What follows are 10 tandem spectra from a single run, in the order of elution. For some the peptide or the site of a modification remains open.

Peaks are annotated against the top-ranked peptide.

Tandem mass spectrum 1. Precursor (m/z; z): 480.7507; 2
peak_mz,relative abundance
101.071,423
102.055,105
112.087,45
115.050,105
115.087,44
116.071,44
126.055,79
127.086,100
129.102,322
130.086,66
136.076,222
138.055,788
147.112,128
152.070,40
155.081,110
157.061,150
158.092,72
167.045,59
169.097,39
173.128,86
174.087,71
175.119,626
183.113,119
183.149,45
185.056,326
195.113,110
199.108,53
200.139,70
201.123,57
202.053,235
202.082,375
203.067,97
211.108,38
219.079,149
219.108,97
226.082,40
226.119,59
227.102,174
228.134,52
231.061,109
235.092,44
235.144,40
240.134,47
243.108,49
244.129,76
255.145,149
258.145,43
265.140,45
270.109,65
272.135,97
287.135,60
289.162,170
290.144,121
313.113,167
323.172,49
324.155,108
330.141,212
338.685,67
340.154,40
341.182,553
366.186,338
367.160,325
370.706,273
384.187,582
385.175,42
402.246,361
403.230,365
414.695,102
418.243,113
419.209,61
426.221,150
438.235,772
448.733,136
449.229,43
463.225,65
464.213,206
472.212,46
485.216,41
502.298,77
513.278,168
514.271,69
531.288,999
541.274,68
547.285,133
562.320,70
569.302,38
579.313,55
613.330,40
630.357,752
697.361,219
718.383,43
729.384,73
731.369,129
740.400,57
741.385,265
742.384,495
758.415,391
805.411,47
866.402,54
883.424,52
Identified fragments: 531.288 y(4) | 630.357 y(5) | 175.119 y(1) | 742.384 y(6)-NH3 iso1 | 101.071 imm. Q | 758.415 y(6) | 202.082 b(2) | 402.246 y(3) | 185.056 b(2)-NH3 | 370.706 y(6)-H2O²⁺ | 741.385 y(6)-NH3 | 330.141 b(3) | 289.162 y(2) | 513.278 y(4)-H2O | 313.113 b(3)-NH3 | 102.055 imm. E | 272.135 y(2)-NH3 | 158.092 y(1)-NH3 | 174.087 a(2) | 740.400 y(6)-H2O | 112.087 imm. R-NH3 | 613.330 y(5)-NH3
Putative peptide: SNQVELNR at M+1
Certainty: very high
Explained intensity: 39%; Backbone bonds with an ion: 6 of 7; Observed mass: 959.487 Da (M+1 peak)

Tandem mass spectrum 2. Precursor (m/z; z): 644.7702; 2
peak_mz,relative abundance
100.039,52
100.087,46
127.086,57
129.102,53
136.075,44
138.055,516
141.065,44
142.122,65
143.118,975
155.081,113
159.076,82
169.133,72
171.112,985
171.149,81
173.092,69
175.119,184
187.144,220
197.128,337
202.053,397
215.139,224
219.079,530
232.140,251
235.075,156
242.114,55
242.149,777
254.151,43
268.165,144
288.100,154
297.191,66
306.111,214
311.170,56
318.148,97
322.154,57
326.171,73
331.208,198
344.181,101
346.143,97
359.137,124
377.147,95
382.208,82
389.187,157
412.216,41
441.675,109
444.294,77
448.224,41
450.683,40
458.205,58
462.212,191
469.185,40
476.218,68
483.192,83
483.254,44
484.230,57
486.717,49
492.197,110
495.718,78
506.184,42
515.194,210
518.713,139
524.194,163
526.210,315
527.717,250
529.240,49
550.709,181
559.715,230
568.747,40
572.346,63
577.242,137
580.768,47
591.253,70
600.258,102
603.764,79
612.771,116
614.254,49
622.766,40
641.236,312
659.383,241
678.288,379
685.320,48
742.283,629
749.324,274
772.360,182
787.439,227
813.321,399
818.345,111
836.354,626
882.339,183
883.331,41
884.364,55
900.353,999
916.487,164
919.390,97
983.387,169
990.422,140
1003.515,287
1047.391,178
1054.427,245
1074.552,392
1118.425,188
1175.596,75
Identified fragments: 900.353 y(8) | 171.112 b(2) | 143.118 a(2) | 242.149 b(3) | 742.283 y(6) | 219.079 int. AM(ox) | 813.321 y(7) | 526.210 y(4) | 641.236 y(5) | 527.717 y(10)-CH4SO²⁺ | 1054.427 y(10)-CH4SO | 559.715 y(10)²⁺ | 306.111 int. AM(ox)S | 515.194 y(9)-H2O²⁺ | 1118.425 y(10) | 175.119 y(1) | 882.339 y(8)-H2O | 550.709 y(10)-H2O²⁺ | 1047.391 y(9) | 983.387 b(10) | 524.194 y(9)²⁺ | 389.187 b(4) | 235.075 int. M(ox)S | 288.100 int. AM(ox)S-H2O | 612.771 parent-CH4SO²⁺ | 155.081 int. AT-H2O | 492.197 y(9)-CH4SO²⁺ | 441.675 y(8)-H2O²⁺ | 318.148 int. VAM(ox) | 377.147 int. AM(ox)SA | 159.076 int. SA | 173.092 int. AT | 476.218 b(5) | 458.205 b(5)-H2O | 529.240 b(6)-H2O | 483.254 b(6)-CH4SO | 141.065 int. SA-H2O | 883.331 y(8)-NH3 | 448.224 a(5) | 412.216 b(5)-CH4SO | 469.185 y(3) | 450.683 y(8)²⁺
Putative peptide: AVAM(ox)SATDGM(diox)MR
Certainty: low
Not ruled out: AVAM(ox)SATDGMM(diox)R, low
Observed mass: 1287.526 Da

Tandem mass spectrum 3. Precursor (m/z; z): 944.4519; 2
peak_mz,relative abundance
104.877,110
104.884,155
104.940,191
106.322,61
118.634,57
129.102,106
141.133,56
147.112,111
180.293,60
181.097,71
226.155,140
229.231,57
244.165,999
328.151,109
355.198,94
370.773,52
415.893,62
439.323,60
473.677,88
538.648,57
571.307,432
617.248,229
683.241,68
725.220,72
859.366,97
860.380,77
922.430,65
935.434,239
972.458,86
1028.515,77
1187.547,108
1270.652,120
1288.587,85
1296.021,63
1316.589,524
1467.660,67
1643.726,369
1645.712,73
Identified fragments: 244.165 y(2) | 1316.589 b(12) | 571.307 y(5) | 1643.726 b(15) | 935.434 parent-NH3²⁺ | 617.248 b(5) | 226.155 y(2)-H2O | 1270.652 y(12) | 147.112 y(1) | 328.151 int. EPT | 1187.547 b(11) | 129.102 y(1)-H2O | 859.366 b(7) | 355.198 y(3)-H2O | 972.458 b(8) | 1288.587 a(12) | 1028.515 y(10)
Putative peptide: RDTEDIELGSAEPTEPK at M+1
Certainty: high
Explained intensity: 71%; Backbone bonds with an ion: 7 of 16; Observed mass: 1886.889 Da (M+1 peak)

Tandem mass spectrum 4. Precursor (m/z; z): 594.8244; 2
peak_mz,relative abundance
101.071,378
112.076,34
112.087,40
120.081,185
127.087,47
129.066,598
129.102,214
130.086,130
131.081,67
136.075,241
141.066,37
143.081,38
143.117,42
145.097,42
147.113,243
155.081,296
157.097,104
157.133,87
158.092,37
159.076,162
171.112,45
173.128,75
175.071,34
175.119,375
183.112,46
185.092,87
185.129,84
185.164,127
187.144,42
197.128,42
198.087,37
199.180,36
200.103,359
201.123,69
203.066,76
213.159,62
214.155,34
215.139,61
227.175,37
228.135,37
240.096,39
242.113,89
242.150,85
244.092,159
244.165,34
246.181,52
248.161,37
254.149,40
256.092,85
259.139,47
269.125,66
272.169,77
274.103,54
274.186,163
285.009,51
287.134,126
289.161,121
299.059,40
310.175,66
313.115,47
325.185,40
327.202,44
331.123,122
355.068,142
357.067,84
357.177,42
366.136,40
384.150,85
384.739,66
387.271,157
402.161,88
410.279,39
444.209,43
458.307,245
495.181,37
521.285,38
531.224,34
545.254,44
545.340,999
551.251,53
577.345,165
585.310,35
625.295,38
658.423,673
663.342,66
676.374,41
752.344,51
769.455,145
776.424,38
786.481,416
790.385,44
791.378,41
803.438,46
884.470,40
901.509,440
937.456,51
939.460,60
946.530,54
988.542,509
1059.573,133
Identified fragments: 545.340 y(5) | 658.423 y(6) | 129.066 b(2) | 988.542 y(9) | 901.509 y(8) | 786.481 y(7) | 101.071 a(2) | 175.119 y(1) | 200.103 b(3) | 458.307 y(4) | 274.186 y(2) | 159.076 int. AS | 244.092 int. DQ | 387.271 y(3) | 769.455 y(7)-NH3 | 1059.573 y(10) | 185.164 int. LV-CO | 287.134 b(4) | 331.123 int. SDQ | 402.161 b(5) | 157.133 int. AL-CO | 384.150 b(5)-H2O | 242.150 int. QL | 256.092 int. ASD-H2O | 185.129 int. AL | 203.066 int. SD | 173.128 int. LS-CO | 201.123 int. LS | 131.081 int. AS-CO | 384.739 y(7)-H2O²⁺ | 269.125 b(4)-H2O | 213.159 int. LV | 274.103 int. ASD | 313.115 int. SDQ-H2O | 259.139 a(4) | 183.112 int. LS-H2O | 444.209 int. SDQL | 357.177 int. DQL | 112.087 imm. R-NH3 | 625.295 b(7)-H2O | 521.285 y(10)-H2O²⁺ | 143.081 int. AA | 141.066 int. AS-H2O | 158.092 y(1)-NH3 | 585.310 parent-H2O²⁺ | 175.071 int. SD-CO | 214.155 int. QL-CO
Putative peptide: GAASDQLSALVR at M+1
Certainty: very high
Explained intensity: 67%; Backbone bonds with an ion: 10 of 11; Observed mass: 1187.634 Da (M+1 peak)

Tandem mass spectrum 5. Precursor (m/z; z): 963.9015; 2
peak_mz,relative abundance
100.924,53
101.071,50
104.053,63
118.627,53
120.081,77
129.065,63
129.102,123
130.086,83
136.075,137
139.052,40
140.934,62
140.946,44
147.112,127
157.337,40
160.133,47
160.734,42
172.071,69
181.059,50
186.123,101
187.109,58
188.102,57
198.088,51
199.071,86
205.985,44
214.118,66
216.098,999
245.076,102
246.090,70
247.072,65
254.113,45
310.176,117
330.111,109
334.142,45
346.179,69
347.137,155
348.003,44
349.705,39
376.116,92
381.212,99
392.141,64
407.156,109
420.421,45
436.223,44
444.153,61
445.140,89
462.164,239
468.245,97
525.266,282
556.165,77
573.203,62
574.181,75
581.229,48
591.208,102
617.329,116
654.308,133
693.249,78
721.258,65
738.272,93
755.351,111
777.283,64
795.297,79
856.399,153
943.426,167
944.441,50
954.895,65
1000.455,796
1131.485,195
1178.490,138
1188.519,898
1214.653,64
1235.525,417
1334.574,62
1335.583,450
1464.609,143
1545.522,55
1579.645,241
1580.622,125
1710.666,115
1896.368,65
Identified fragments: 216.098 b(2) | 1188.519 y(12) | 1000.455 y(10) | 1335.583 y(13) | 525.266 y(5) | 1579.645 y(15) | 462.164 b(4) | 1131.485 y(11) | 943.426 y(9) | 347.137 b(3) | 856.399 y(8) | 1464.609 y(14) | 136.075 imm. Y | 654.308 y(6) | 147.112 y(1) | 129.102 y(1)-H2O | 310.176 y(2) | 755.351 y(7) | 330.111 b(3)-NH3 | 591.208 b(5) | 245.076 int. DE | 381.212 y(3) | 468.245 y(4) | 738.272 b(6) | 376.116 int. MDE | 445.140 b(4)-NH3 | 199.071 b(2)-NH3 | 130.086 y(1)-NH3 | 795.297 b(7) | 120.081 imm. F | 574.181 b(5)-NH3 | 246.090 int. NM | 954.895 parent-NH3²⁺ | 721.258 b(6)-NH3 | 247.072 int. MD | 392.141 int. DEF | 777.283 b(7)-H2O | 104.053 imm. M | 573.203 b(5)-H2O | 444.153 b(4)-H2O | 188.102 a(2) | 198.088 b(2)-H2O
Putative peptide: TNMDEFGMGSTTEGSAYK at M+1
Certainty: very high
Explained intensity: 73%; Backbone bonds with an ion: 16 of 17; Observed mass: 1925.788 Da (M+1 peak)

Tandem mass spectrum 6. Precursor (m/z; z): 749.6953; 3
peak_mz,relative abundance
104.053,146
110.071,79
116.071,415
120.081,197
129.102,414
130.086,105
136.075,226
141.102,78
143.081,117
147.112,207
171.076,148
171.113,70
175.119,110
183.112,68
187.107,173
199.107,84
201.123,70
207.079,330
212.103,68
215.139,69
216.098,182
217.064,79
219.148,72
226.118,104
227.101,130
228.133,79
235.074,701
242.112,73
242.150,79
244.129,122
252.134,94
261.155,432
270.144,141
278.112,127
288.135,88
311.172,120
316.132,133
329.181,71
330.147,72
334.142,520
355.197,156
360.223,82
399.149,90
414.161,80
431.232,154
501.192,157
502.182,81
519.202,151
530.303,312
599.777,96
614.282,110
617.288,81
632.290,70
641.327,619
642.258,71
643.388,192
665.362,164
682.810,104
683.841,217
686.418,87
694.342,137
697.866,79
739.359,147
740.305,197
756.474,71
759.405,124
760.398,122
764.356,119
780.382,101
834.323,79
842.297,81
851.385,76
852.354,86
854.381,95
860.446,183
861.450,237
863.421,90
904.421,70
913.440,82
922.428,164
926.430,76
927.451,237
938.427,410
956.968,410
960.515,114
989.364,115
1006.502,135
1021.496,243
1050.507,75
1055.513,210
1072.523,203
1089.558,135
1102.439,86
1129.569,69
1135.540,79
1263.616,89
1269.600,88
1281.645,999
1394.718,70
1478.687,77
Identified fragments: 1281.645 y(11) | 235.074 b(2) | 641.327 y(11)²⁺ | 334.142 b(3) | 261.155 y(2) | 129.102 y(1)-H2O | 956.968 y(17)²⁺ | 207.079 a(2) | 927.451 y(8) | 147.112 y(1) | 120.081 imm. F | 665.362 y(6) | 355.197 int. PEK | 171.076 b(2)-CH4SO | 104.053 imm. M | 270.144 b(3)-CH4SO | 1006.502 y(18)²⁺ | 316.132 b(3)-H2O | 244.129 y(2)-NH3 | 311.172 int. NTI-H2O | 764.356 int. PEKFDF | 130.086 y(1)-NH3 | 780.382 y(7) | 1263.616 y(11)-H2O | 913.440 y(16)²⁺ | 360.223 y(3) | 617.288 int. PEKFD | 834.323 b(8)-H2O | 697.866 y(12)²⁺ | 217.064 b(2)-H2O | 329.181 int. NTI | 1394.718 y(12)
Putative peptide: M(ox)SVSTDNTIPEKFDFSAVNK at M+1
Certainty: very high
Explained intensity: 46%; Backbone bonds with an ion: 11 of 19; Observed mass: 2246.064 Da (M+1 peak)

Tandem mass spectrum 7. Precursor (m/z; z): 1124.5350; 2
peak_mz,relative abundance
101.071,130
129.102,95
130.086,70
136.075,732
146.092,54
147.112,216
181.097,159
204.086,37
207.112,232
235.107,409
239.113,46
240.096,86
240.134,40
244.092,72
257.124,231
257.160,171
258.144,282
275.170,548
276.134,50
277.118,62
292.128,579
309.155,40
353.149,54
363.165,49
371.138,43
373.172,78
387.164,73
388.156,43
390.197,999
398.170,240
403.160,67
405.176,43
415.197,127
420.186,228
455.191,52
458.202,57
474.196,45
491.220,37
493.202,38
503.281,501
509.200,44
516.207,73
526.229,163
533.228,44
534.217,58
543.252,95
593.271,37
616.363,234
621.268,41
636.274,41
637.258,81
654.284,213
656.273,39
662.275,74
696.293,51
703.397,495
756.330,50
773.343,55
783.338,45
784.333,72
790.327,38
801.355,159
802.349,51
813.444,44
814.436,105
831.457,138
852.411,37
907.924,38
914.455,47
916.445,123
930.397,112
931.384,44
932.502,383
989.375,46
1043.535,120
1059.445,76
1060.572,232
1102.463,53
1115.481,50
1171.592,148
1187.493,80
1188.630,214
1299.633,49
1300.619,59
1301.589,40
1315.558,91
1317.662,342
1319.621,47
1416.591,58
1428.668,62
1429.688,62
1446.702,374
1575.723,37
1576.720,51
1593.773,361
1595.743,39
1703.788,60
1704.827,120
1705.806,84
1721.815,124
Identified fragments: 390.197 y(3) | 136.075 imm. Y | 292.128 int. YQ | 275.170 y(2) | 503.281 y(4) | 703.397 y(6) | 235.107 b(2) | 932.502 y(8) | 1446.702 y(12) | 1593.773 y(13) | 1317.662 y(11) | 258.144 y(2)-NH3 | 398.170 b(3) | 616.363 y(5) | 207.112 a(2) | 257.124 int. QQ | 420.186 int. YQQ | 147.112 y(1) | 654.284 b(5) | 257.160 y(2)-H2O | 526.229 b(4) | 801.355 b(6) | 1171.592 y(10)-NH3 | 831.457 y(7) | 101.071 imm. Q | 1721.815 y(14) | 916.445 y(15)-H2O²⁺ | 1043.535 y(9)-NH3 | 930.397 b(7) | 814.436 y(7)-NH3 | 129.102 y(1)-H2O | 1315.558 b(10) | 637.258 b(5)-NH3 | 1187.493 b(9) | 373.172 y(3)-NH3 | 1059.445 b(8) | 387.164 int. QFE-H2O | 784.333 b(6)-NH3 | 244.092 int. DQ | 130.086 y(1)-NH3 | 1429.688 y(12)-NH3 | 277.118 int. FE | 1416.591 b(11) | 534.217 int. QFEE | 455.191 int. YYQ | 276.134 int. QF | 783.338 b(6)-H2O | 813.444 y(7)-H2O | 509.200 b(4)-NH3 | 405.176 int. QFE | 636.274 b(5)-H2O | 852.411 y(14)-H2O²⁺
Putative peptide: AYYQQFEEQQTQSLIDQK at M+1
Certainty: very high
Explained intensity: 77%; Backbone bonds with an ion: 16 of 17; Observed mass: 2247.055 Da (M+1 peak)

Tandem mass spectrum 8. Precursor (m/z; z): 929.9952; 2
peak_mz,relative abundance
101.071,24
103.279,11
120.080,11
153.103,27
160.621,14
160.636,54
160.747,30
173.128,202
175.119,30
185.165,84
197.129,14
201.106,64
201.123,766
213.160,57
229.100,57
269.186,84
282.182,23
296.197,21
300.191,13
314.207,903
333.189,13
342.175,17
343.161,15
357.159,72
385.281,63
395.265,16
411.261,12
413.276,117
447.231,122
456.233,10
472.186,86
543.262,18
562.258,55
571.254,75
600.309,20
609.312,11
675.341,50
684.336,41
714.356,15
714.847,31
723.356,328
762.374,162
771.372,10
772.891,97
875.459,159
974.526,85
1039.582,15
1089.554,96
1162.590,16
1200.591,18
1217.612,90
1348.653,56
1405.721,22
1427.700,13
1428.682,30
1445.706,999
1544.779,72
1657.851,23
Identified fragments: 1445.706 y(13) | 314.207 b(3) | 201.123 b(2) | 723.356 y(13)²⁺ | 173.128 a(2) | 762.374 y(7) | 875.459 y(8) | 447.231 y(4) | 413.276 b(4) | 772.891 y(14)²⁺ | 1089.554 y(10) | 1217.612 y(11) | 472.186 int. PMQD | 974.526 y(9) | 185.165 int. VI-CO | 571.254 int. PMQDV | 357.159 int. PMQ | 1544.779 y(14) | 201.106 int. PM-CO | 385.281 a(4) | 229.100 int. PM | 213.160 int. VI | 1348.653 y(12) | 562.258 y(5) | 675.341 y(6) | 684.336 int. PMQDVL | 714.847 y(13)-NH3²⁺ | 175.119 y(1) | 1428.682 y(13)-NH3 | 101.071 imm. Q | 282.182 int. VLS-H2O | 1657.851 y(15) | 296.197 b(3)-H2O | 600.309 y(11)-H2O²⁺ | 1200.591 y(11)-NH3 | 395.265 b(4)-H2O | 343.161 int. QDV | 714.356 y(13)-H2O²⁺ | 197.129 int. VP | 1427.700 y(13)-H2O | 333.189 y(3) | 300.191 int. VLS | 609.312 y(11)²⁺
Putative peptide: TVIVPMQDVLSLDNSAR at M+1
Certainty: very high
Explained intensity: 94%; Backbone bonds with an ion: 14 of 16; Observed mass: 1857.976 Da (M+1 peak)

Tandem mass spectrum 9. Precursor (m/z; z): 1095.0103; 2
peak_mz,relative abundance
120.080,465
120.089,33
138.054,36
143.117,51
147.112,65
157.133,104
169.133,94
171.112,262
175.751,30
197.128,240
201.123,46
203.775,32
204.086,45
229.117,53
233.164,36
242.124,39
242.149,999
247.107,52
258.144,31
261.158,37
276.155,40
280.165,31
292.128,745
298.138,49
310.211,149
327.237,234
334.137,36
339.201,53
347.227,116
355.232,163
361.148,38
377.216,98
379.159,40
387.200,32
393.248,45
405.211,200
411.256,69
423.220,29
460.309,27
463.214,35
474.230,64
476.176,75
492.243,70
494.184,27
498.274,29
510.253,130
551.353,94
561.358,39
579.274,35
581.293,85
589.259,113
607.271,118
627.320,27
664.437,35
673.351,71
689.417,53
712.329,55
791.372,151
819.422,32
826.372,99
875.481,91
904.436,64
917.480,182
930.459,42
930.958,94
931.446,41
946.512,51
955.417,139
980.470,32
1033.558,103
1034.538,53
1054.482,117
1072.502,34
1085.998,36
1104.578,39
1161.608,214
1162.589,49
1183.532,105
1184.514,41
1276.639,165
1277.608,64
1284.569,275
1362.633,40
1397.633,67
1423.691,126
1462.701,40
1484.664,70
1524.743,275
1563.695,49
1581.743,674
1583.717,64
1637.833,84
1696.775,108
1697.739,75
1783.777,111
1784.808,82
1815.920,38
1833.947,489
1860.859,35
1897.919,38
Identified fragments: 292.128 b(3) | 1581.743 y(14) | 120.080 imm. F | 1284.569 y(11) | 405.211 b(4) | 791.372 y(14)²⁺ | 955.417 y(8) | 510.253 y(4) | 607.271 b(6) | 1054.482 y(9) | 589.259 b(6)-H2O | 1783.777 y(16) | 1696.775 y(15) | 1183.532 y(10) | 826.372 y(7) | 377.216 a(4) | 581.293 y(5) | 492.243 b(5) | 147.112 y(1) | 904.436 b(9) | 474.230 b(5)-H2O | 712.329 y(6) | 276.155 y(2) | 1362.633 b(13) | 1085.998 parent-NH3²⁺ | 463.214 int. FLSD | 579.274 a(6) | 387.200 b(4)-H2O | 258.144 y(2)-H2O | 423.220 y(3)
Putative peptide: SGFLSDPSLTEVENMASFEK at M+1
Certainty: very high
Explained intensity: 40%; Backbone bonds with an ion: 15 of 19; Observed mass: 2188.006 Da (M+1 peak)

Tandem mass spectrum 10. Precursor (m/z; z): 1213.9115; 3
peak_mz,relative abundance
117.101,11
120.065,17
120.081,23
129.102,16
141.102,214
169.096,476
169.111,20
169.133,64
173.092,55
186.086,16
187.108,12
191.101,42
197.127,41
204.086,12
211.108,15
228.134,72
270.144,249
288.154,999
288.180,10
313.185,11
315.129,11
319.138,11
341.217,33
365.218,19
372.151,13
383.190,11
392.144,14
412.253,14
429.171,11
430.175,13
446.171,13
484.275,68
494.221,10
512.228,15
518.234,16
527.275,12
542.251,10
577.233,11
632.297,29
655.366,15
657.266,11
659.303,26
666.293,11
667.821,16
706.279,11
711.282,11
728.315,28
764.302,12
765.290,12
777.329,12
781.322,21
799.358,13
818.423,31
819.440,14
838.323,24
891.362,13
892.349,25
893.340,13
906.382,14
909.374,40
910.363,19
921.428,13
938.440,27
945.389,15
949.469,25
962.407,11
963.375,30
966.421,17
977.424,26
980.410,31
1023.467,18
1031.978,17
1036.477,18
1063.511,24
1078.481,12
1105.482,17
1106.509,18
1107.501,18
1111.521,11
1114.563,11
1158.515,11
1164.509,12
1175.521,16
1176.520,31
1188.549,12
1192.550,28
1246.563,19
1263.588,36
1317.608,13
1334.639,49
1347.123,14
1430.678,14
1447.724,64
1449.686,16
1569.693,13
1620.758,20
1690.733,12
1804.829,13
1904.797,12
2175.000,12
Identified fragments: 288.154 y(3) | 169.096 int. AP | 270.144 y(3)-H2O | 141.102 int. AP-CO | 228.134 b(2) | 484.275 y(5) | 169.133 int. PV-CO | 1447.724 b(13) | 173.092 y(2)-H2O | 1334.639 b(12) | 191.101 y(2) | 197.127 int. PV | 1263.588 b(11) | 341.217 b(3) | 1176.520 b(10)-NH3 iso1 | 818.423 b(7) | 632.297 b(11)²⁺ | 1192.550 b(10) | 938.440 b(18)²⁺ | 659.303 b(12)-NH3²⁺ | 949.469 b(8) | 1063.511 b(9) | 120.081 imm. F | 1246.563 b(11)-NH3 | 120.065 y(1) | 186.086 int. AN | 667.821 b(12)²⁺ | 1175.521 b(10)-NH3 | 211.108 b(2)-NH3 | 655.366 b(6) | 412.253 b(4) | 1430.678 b(13)-NH3 | 392.144 int. FED | 1804.829 b(17) | 1317.608 b(12)-NH3 | 2175.000 b(21) | 527.275 b(5) | 383.190 int. DAPV | 313.185 int. QLA | 315.129 int. NEA | 319.138 int. GNF
Putative peptide: VQLADKYMNEAALGDANADAIAQGNFFEDAPVPAT at M+2
Certainty: high
Explained intensity: 76%; Backbone bonds with an ion: 19 of 34; Observed mass: 3638.713 Da (M+2 peak)

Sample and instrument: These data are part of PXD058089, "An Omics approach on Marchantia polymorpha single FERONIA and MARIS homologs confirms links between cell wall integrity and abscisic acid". Taxonomy: Marchantia polymorpha. Recorded for this sample: run type: fraction series; material: thallus with rhizoids; pooled conditions: Tak-1, Tak-2, Mpfer-1, Mpmri-1; extract: strong cation exchange fractionation; fraction: SCX fraction 5. Cleavage enzyme: trypsin. Fragmentation was carried out by HCD, with Q Exactive Plus as the instrument.